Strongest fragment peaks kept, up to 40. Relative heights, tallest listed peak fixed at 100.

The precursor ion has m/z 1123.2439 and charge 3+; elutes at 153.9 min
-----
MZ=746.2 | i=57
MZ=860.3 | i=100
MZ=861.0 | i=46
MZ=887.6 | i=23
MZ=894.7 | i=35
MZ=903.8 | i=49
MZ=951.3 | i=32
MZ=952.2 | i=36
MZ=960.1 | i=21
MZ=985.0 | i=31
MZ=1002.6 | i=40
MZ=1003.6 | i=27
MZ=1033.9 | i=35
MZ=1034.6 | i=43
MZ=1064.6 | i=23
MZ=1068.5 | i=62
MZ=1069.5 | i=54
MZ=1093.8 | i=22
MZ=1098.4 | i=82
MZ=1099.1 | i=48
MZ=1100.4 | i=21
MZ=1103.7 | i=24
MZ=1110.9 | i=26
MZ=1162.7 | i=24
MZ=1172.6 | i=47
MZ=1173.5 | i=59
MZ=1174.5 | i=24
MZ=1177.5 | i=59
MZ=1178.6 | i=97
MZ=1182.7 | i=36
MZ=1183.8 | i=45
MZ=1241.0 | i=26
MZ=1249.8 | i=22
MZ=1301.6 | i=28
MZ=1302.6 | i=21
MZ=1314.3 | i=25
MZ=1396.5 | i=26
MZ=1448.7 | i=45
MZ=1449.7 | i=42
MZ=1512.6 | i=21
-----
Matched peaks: {"887.6": "y7", "1002.6": "y8 +D", "1172.6": "y10 +GI", "1301.6": "y11 +E", "1448.7": "y12 +F", "1103.7": "y19++", "746.2": "b12++", "860.3": "b14++ +ID", "903.8": "b15++ +S", "960.1": "b16++ +L", "1033.9": "b17++ +F", "1098.4": "b18++ +E", "1241.0": "b21++ +GID", "1314.3": "b22++ +F", "1302.6": "y11 isotope", "1449.7": "y12 isotope"}
Leading candidate: [TMT6plex]-RTLSSSTQASLEIDSLFEGIDFYTSITR at M+1 (confidence 40%); [TMT6plex]-R[Deamidated]TLSSSTQASLEIDSLFEGIDFYTSITR (confidence 25%); [TMT6plex]-RTLSSSTQ[Deamidated]ASLEIDSLFEGIDFYTSITR (confidence 15%)
Protein's organism: Homo sapiens | Measured neutral mass: 3366.710 Da (M+1 peak)

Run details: Sampled organism(s): Homo sapiens. Proteins were proteolysed with trypsin. The fragmentation method was CID, and the measurements were made on Orbitrap Fusion Lumos. Fragment tolerance: 0.5 m/z.